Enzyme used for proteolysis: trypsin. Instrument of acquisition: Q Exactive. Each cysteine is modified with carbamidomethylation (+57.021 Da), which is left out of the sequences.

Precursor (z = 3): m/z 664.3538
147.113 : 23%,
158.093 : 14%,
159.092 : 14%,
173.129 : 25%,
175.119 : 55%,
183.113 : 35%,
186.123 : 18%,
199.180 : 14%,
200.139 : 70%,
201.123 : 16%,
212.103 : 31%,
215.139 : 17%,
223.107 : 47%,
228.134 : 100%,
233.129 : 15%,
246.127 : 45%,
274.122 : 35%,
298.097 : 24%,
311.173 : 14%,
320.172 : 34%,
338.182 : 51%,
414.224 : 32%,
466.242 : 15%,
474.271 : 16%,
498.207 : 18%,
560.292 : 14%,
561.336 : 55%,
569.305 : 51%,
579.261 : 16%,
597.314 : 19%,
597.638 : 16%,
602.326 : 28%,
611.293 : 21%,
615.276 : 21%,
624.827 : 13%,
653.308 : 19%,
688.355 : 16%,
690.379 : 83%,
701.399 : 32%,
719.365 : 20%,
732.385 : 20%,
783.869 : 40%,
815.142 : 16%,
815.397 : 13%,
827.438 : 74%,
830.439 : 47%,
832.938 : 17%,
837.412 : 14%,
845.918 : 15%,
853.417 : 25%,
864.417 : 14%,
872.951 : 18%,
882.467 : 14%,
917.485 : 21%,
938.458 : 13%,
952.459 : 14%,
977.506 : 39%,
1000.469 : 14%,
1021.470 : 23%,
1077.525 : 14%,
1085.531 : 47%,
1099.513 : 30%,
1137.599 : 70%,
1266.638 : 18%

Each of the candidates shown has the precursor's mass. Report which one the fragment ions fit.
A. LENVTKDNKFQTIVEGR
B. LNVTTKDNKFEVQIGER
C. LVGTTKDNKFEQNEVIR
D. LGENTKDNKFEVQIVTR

The answer is B, LNVTTKDNKFEVQIGER.

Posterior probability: 0.99
Ion assignments: 228.13 b2 | 200.14 a2 | 175.12 y1 | 830.44 y7 | 977.51 y8 | 701.40 y6 | 602.33 y5 | 832.94 y14 2+ | 474.27 y4 | 158.09 y1-NH3 | 882.47 y15 2+